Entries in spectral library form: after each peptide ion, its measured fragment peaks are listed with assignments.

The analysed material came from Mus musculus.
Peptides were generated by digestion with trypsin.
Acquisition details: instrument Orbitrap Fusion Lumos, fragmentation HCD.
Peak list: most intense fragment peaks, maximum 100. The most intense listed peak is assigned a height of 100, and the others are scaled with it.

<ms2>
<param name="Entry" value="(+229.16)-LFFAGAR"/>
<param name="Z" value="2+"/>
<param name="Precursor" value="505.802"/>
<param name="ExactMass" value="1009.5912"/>
<mz_array>110.071 111.127 116.071 120.081 121.350 124.704 136.076 143.118 150.903 152.257 156.077 156.808 158.092 175.119 178.311 179.855 183.624 185.020 186.124 186.153 187.071 187.128 188.160 191.118 195.839 200.103 201.123 213.087 219.112 229.129 230.170 231.720 232.439 236.277 243.108 245.077 248.180 261.158 267.149 269.123 276.134 286.150 295.144 297.504 303.177 312.081 312.323 315.259 327.623 333.194 343.254 347.171 357.188 359.212 365.238 366.181 374.215 376.275 377.239 393.233 417.741 423.203 425.651 428.929 433.295 447.312 457.298 458.280 462.327 466.297 474.318 478.285 487.306 490.322 496.315 496.799 521.283 553.310 593.351 609.395 628.387 637.390 651.325 668.350 679.350 680.433 708.427 717.362 722.391 762.277 765.448 781.432 797.140 808.492 835.446 836.494 838.454 852.472 853.470 855.480</mz_array>
<intensity_array>4 2 3 12 2 2 17 3 3 2 6 3 21 59 10 3 3 3 4 5 8 4 11 3 3 4 4 3 4 14 100 3 3 3 3 3 12 3 11 4 4 16 6 3 5 3 3 40 3 3 53 5 13 5 6 4 10 10 4 6 3 5 3 3 4 4 5 3 11 4 3 6 4 47 3 4 15 4 4 12 4 57 8 39 3 6 26 9 4 3 54 19 3 6 6 5 10 26 90 88</intensity_array>
<label>"" "" "" "Imm-F" "" "" "" "" "" "" "" "" "y1-NH3" "y1" "" "" "" "" "" "" "" "" "" "int(FA-CO)" "" "int(AGA)" "" "" "int(FA)" "y2-NH3" "tag ion" "" "" "" "" "" "" "" "int(FF-CO)" "" "int(FAG)" "y3-NH3" "int(FF)" "" "y3" "" "" "a1" "" "" "b1" "int(FAGA)" "y4-NH3" "" "" "int(FFA)" "y4" "" "" "" "" "int(FFAG)" "" "" "" "" "" "" "a2" "" "" "" "" "b2" "" "precursor-H2O^2" "y5" "" "" "a3" "" "b3" "y6-NH3" "y6" "" "a4" "b4" "" "" "" "b5" "" "" "a6" "" "b6" "" "" "" ""</label>
</ms2>
Certainty: very strong

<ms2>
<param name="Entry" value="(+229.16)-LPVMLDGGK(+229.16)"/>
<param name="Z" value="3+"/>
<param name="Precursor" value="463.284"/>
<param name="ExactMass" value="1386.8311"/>
<mz_array>102.055 104.053 113.841 120.081 133.904 135.725 136.076 140.775 145.061 147.055 149.070 152.954 157.312 159.091 166.086 169.716 170.060 172.115 173.149 177.766 178.156 178.309 182.651 183.112 186.153 187.086 188.160 201.123 212.841 215.094 217.136 217.151 224.103 227.495 229.167 230.170 234.654 248.181 267.168 276.134 277.118 285.658 288.152 298.139 304.544 311.424 315.259 317.202 328.167 331.218 342.129 343.254 376.275 377.239 384.466 392.216 393.233 396.316 400.276 418.848 420.211 433.297 440.307 445.298 446.260 460.850 467.796 471.313 487.226 490.318 499.344 511.380 513.334 520.328 528.334 539.343 539.375 539.422 570.382 571.366 575.885 584.397 587.335 604.364 605.345 613.427 632.359 633.414 641.418 642.421 656.428 670.415 684.423 700.417 718.429 721.459 738.318 754.503 1048.644 1359.273</mz_array>
<intensity_array>2 4 2 7 2 2 4 2 3 2 2 2 2 2 7 2 7 2 5 2 2 15 2 3 3 2 4 5 2 2 5 2 3 2 3 73 2 7 3 4 4 3 2 3 2 2 21 3 2 4 3 84 28 9 2 4 3 3 5 2 5 24 20 3 5 2 2 10 2 51 7 24 4 13 22 3 100 3 7 8 3 5 8 8 51 3 11 6 11 17 4 46 22 3 7 3 3 5 3 3</intensity_array>
<label>"" "Imm-M" "" "" "" "" "" "" "" "" "" "" "" "" "" "" "" "" "" "" "" "" "" "" "" "" "" "" "" "" "" "y2^2" "" "" "" "tag ion" "" "" "" "" "" "" "" "" "" "" "a1" "" "int(PVM)" "" "" "b1" "y1" "" "" "" "" "" "" "" "" "y2" "b2" "" "" "" "" "" "" "y3" "" "a3" "" "" "" "" "b3" "" "" "" "" "" "y4-H2O" "" "y4" "" "" "" "" "a4" "" "b4" "" "y5-H2O" "y5" "" "" "" "" ""</label>
</ms2>
Certainty: very strong

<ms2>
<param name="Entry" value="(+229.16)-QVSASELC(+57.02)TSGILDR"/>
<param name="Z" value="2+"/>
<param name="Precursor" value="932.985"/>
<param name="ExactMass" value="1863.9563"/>
<mz_array>100.830 102.677 103.516 103.518 112.499 112.721 113.327 113.371 113.485 114.740 115.449 115.542 117.383 120.288 122.031 123.031 124.039 124.738 131.816 139.478 143.597 158.092 165.900 168.154 175.119 178.304 178.310 179.048 183.149 183.202 230.170 241.813 248.180 250.086 273.119 330.233 358.228 382.224 403.232 457.296 544.329 573.337 615.365 702.393 730.358 831.441 834.736 1034.516 1040.233 1250.601 1408.669 1502.622 1507.740 1538.394 1708.842 1709.837 1735.639</mz_array>
<intensity_array>6 5 6 6 6 7 7 7 7 7 7 7 6 7 6 8 7 6 8 8 8 11 10 9 61 21 100 9 19 9 80 11 12 14 12 38 78 11 11 14 17 12 17 11 15 38 14 12 11 16 24 12 30 13 17 22 12</intensity_array>
<label>"" "" "" "" "" "" "" "" "" "" "" "" "" "" "" "" "" "" "" "" "" "y1-NH3" "" "" "y1" "" "" "" "" "" "tag ion" "" "" "" "y2-NH3" "a1" "b1" "" "y3" "b2" "b3" "y5" "b4" "b5" "" "b6" "" "" "" "y11" "y13" "" "y14" "" "" "" ""</label>
</ms2>
Certainty: very strong

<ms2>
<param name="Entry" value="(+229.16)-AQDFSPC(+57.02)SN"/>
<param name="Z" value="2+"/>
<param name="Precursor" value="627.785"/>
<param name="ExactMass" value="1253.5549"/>
<mz_array>115.087 120.081 133.043 133.061 136.076 147.076 156.077 157.061 157.097 167.081 175.119 178.306 185.056 185.092 188.159 202.082 203.066 217.097 220.075 220.093 230.059 230.096 230.170 235.107 236.103 248.070 248.181 254.113 258.090 271.104 273.212 301.207 315.259 317.128 332.186 343.254 345.086 345.122 362.113 363.096 368.156 376.275 380.123 380.694 389.700 401.270 415.224 429.266 442.139 442.322 446.292 447.277 459.166 460.149 472.308 477.176 527.266 543.290 544.292 564.209 571.363 658.397 659.400 663.366 691.361 732.390 734.404 748.382 750.398 760.382 773.408 778.393 787.439 788.443 813.445 857.436 875.447 892.473 920.478 944.467 1007.481 1035.477 1098.507 1099.597</mz_array>
<intensity_array>3 3 3 7 1 1 1 1 2 5 1 1 4 1 1 6 15 1 3 14 1 19 15 1 2 5 1 9 26 1 5 12 1 2 1 2 2 8 2 2 1 2 7 3 4 3 6 13 1 1 2 1 1 5 4 13 2 1 100 1 2 1 1 13 52 2 3 4 34 22 1 69 2 2 1 1 2 1 1 4 11 4 1 1</intensity_array>
<label>"" "Imm-F" "Imm-C(cam)" "y1" "" "" "" "" "int(SP-CO)" "int(SP-H2O)" "" "" "" "int(SP)" "" "y2-H2O" "y2-NH3" "int(FS-H2O)" "int(C(+57.02)S-CO)" "y2" "int(C(+57.02)S-H2O)" "int(PC(+57.02)-CO)" "tag ion" "int(FS)" "" "int(C(+57.02)S)" "" "" "int(PC(+57.02))" "" "a1" "b1" "" "" "" "" "" "int(SPC(+57.02))" "y3-H2O" "y3-NH3" "" "" "y3" "" "" "a2" "" "b2" "" "" "" "" "y4-H2O" "y4-NH3" "" "y4" "b3-NH3" "" "b3" "y5" "" "" "" "a4" "b4" "" "" "" "a5" "b5-H2O" "" "b5" "" "" "" "b6-H2O" "b6" "" "" "" "a7" "b7" "" ""</label>
</ms2>
Certainty: very strong

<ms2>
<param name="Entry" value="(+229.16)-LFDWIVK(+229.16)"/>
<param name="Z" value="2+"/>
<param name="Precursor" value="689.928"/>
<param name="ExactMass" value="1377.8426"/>
<mz_array>159.092 173.150 175.156 176.160 178.306 186.153 188.160 219.147 221.160 229.167 229.186 230.170 248.180 263.102 272.175 274.119 300.170 302.113 315.259 319.219 320.228 321.225 342.270 343.254 359.249 376.186 376.275 406.773 415.197 449.182 462.327 475.344 490.322 507.349 508.332 533.365 534.271 562.266 568.863 588.428 604.343 605.349 606.309 617.380 619.391 662.372 680.922 747.444 763.434 774.507 775.454 791.428 876.518 889.534 903.526 904.512 975.586 1003.581 1021.594 1036.602 1149.687 1203.702 1206.713 1220.724 1221.723 1223.732</mz_array>
<intensity_array>8 3 2 2 1 3 6 1 1 2 1 86 1 2 3 2 1 4 24 1 2 1 1 34 1 2 41 1 2 7 5 36 13 2 1 4 1 2 2 17 2 100 1 1 1 2 1 1 13 31 1 36 8 10 1 23 1 10 2 14 5 2 1 5 14 12</intensity_array>
<label>"Imm-W" "" "" "" "" "" "" "" "" "" "" "tag ion" "" "int(FD)" "int(WI-CO)" "int(DW-CO)" "int(WI)" "int(DW)" "a1" "" "" "" "" "b1" "y1-NH3" "" "y1" "" "int(DWI)" "int(FDW)" "a2" "y2" "b2" "" "" "" "" "int(FDWI)" "" "y3" "" "b3" "" "" "" "" "precursor-H2O^2" "" "a4" "y4" "" "b4" "a5" "y5" "" "b5" "a6" "b6" "" "y6" "" "" "" "" "" ""</label>
</ms2>
Certainty: very strong

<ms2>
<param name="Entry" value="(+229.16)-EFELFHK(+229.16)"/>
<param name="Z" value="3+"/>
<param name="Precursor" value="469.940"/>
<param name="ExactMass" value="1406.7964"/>
<mz_array>102.055 110.071 120.081 136.076 156.077 157.126 166.061 173.149 175.156 178.309 186.153 188.160 197.128 212.118 215.139 221.160 229.166 230.161 230.170 233.165 234.168 244.158 248.166 248.181 249.123 249.159 251.102 257.140 257.171 268.108 271.162 273.212 277.118 285.134 286.702 294.145 313.186 313.244 315.259 330.270 330.705 331.219 331.254 332.285 342.270 343.254 345.197 356.207 357.209 358.220 359.213 359.248 368.234 375.273 376.276 386.260 415.323 430.286 443.318 458.281 459.312 478.286 487.307 495.323 506.281 513.335 515.306 528.408 531.335 541.318 555.369 557.360 559.328 572.396 576.354 585.356 591.334 602.371 607.329 630.330 634.321 635.323 656.345 660.402 670.441 673.352 674.355 698.438 702.403 720.413 735.460 748.407 773.486 809.423 826.498 837.418 850.483 867.480 895.477 896.479</mz_array>
<intensity_array>1 11 19 23 5 1 1 1 2 3 2 3 1 1 2 1 2 4 80 1 2 3 3 5 1 2 1 2 35 2 2 2 3 5 5 1 1 3 2 3 4 7 4 2 9 3 19 2 2 2 32 4 1 2 88 17 2 5 2 15 17 11 9 2 37 48 2 1 1 8 2 2 9 7 2 15 1 3 28 2 1 100 3 10 2 2 80 4 2 11 2 31 1 6 1 11 1 5 7 7</intensity_array>
<label>"Imm-E" "Imm-H" "Imm-F" "" "" "" "" "" "" "" "" "" "" "" "" "" "" "" "tag ion" "" "" "" "" "" "int(FE-CO)" "" "" "int(FH-CO)" "y2^2" "" "" "" "int(FE)" "int(FH)" "" "" "" "" "" "" "y3^2" "a1" "" "" "" "" "" "" "" "" "b1" "y1-NH3" "" "" "y1" "" "" "" "" "" "" "a2" "" "y2-H2O" "b2" "y2" "" "" "" "" "" "" "" "" "" "" "" "" "a3" "" "" "b3" "" "y3" "" "" "" "" "" "a4" "" "b4" "y4" "" "" "" "" "a5" "b5" "b5 isotope"</label>
</ms2>
Certainty: very strong